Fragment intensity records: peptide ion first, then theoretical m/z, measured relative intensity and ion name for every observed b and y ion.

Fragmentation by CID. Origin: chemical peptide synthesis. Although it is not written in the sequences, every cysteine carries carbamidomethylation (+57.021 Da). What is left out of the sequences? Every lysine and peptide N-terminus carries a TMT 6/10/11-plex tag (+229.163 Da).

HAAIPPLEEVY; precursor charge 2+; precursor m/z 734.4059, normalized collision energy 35
438.27 ... 2 b2
465.29 ... 2 b7++
509.30 ... 6 b3
529.81 ... 5 b8++
539.23 ... 10 y4
594.33 ... 85 b9++
622.39 ... 100 b4
643.87 ... 52 b10++
652.32 ... 6 y5
719.44 ... 2 b5
846.42 ... 66 y7
929.58 ... 13 b7
959.51 ... 2 y8
1058.62 ... 4 b8
1101.58 ... 1 y10
1187.66 ... 3 b9

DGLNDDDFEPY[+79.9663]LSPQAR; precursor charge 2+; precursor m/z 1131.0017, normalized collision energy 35
345.20 ... 11 b1
402.22 ... 4 b2
471.27 ... 13 y4
506.24 ... 1 y8++
515.30 ... 5 b3
558.30 ... 15 y5
570.76 ... 2 y9++
629.35 ... 5 b4
644.29 ... 7 y10++
671.38 ... 6 y6
744.37 ... 46 b5
759.32 ... 2 y12++
816.83 ... 5 y13++
859.40 ... 42 b6
873.85 ... 7 y14++
914.41 ... 8 y7
930.40 ... 4 y15++
958.91 ... 10 y16++
974.43 ... 78 b7
1011.47 ... 100 y8
1121.49 ... 50 b8
1140.51 ... 3 y9
1250.54 ... 85 b9
1287.58 ... 54 y10
1347.59 ... 3 b10
1402.60 ... 35 y11
1517.63 ... 27 y12
1590.62 ... 5 b11
1632.66 ... 4 y13
1703.70 ... 9 b12
1746.70 ... 4 y14
1790.74 ... 3 b13
1916.81 ... 23 y16

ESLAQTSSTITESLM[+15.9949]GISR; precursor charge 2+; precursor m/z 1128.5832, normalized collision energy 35
359.21 ... 36 b1
432.26 ... 27 y4
446.24 ... 45 b2
559.33 ... 73 b3
579.29 ... 9 y5
630.37 ... 91 b4
699.35 ... 18 y13++
758.42 ... 100 b5
779.41 ... 55 y7
859.47 ... 55 b6
908.45 ... 9 y8
946.50 ... 91 b7
1009.50 ... 55 y9
1033.54 ... 18 b8
1134.58 ... 18 b9
1223.63 ... 18 y11
1247.67 ... 55 b10
1310.66 ... 27 y12
1348.72 ... 18 b11
1397.69 ... 18 y13
1477.76 ... 45 b12
1498.74 ... 27 y14
1564.79 ... 27 b13
1626.80 ... 9 y15
1697.84 ... 18 y16

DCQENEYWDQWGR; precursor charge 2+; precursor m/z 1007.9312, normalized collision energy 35
345.20 ... 18 b1
418.22 ... 6 y3
505.23 ... 7 b2
505.73 ... 1 y7++
546.28 ... 90 y4
627.27 ... 2 y9++
633.29 ... 16 b3
661.31 ... 14 y5
762.33 ... 34 b4
847.38 ... 18 y6
876.37 ... 33 b5
1010.45 ... 3 y7
1139.49 ... 11 y8
1168.48 ... 42 b7
1253.53 ... 29 y9
1354.56 ... 17 b8
1382.58 ... 12 y10
1469.58 ... 100 b9
1510.63 ... 5 y11
1597.64 ... 13 b10
1670.67 ... 19 y12
1783.72 ... 3 b11
1840.74 ... 6 b12

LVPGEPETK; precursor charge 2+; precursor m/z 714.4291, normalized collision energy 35
343.25 ... 40 b1
376.28 ... 4 y1
442.32 ... 66 b2
477.32 ... 10 y2
493.77 ... 4 y7++
543.31 ... 4 y8++
596.40 ... 2 b4
703.42 ... 30 y4
725.44 ... 14 b5
832.46 ... 2 y5
889.48 ... 3 y6
951.53 ... 6 b7
986.54 ... 100 y7
1052.58 ... 1 b8
1085.60 ... 13 y8

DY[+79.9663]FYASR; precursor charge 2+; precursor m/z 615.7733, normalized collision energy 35
175.12 ... 14 y1
248.63 ... 7 y4++
262.15 ... 36 y2
333.19 ... 21 y3
345.20 ... 39 b1
443.68 ... 1 y6++
496.25 ... 10 y4
588.23 ... 13 b2
643.32 ... 8 y5
735.30 ... 40 b3
886.35 ... 36 y6
898.36 ... 77 b4
969.40 ... 100 b5
1056.43 ... 97 b6

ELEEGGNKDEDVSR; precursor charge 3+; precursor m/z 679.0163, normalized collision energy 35
262.15 ... 1 y2
359.21 ... 5 b1
361.22 ... 26 y3
472.30 ... 4 b2
476.25 ... 5 y4
539.29 ... 2 y7++
596.31 ... 1 y8++
601.34 ... 11 b3
605.29 ... 20 y5
653.33 ... 19 y10++
658.37 ... 5 b8++
715.88 ... 47 b9++
717.85 ... 9 y11++
720.32 ... 1 y6
730.38 ... 10 b4
780.40 ... 12 b10++
782.38 ... 3 y12++
787.40 ... 2 b5
837.91 ... 100 b11++
838.92 ... 15 y13++
844.42 ... 2 b6
887.45 ... 10 b12++
930.97 ... 12 b13++

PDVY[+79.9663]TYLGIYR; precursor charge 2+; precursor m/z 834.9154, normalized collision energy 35
327.22 ... 2 b1
338.18 ... 16 y2
442.25 ... 100 b2
451.27 ... 8 y3
508.29 ... 47 y4
541.32 ... 24 b3
564.76 ... 32 y8++
614.29 ... 1 y9++
621.37 ... 26 y5
671.81 ... 2 y10++
784.35 ... 96 b4
885.40 ... 26 b5
1048.46 ... 26 b6
1128.51 ... 37 y8
1161.54 ... 58 b7
1218.56 ... 26 b8
1227.58 ... 100 y9
1331.65 ... 35 b9
1342.61 ... 10 y10
1494.71 ... 34 b10

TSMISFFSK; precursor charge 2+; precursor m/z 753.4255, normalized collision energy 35
331.22 ... 12 b1
376.28 ... 15 y1
418.25 ... 20 b2
463.31 ... 27 y2
549.29 ... 55 b3
610.38 ... 37 y3
662.37 ... 56 b4
757.44 ... 12 y4
844.48 ... 100 y5
896.47 ... 20 b6
957.56 ... 43 y6
1043.54 ... 25 b7
1088.60 ... 18 y7
1130.58 ... 12 b8
1175.63 ... 34 y8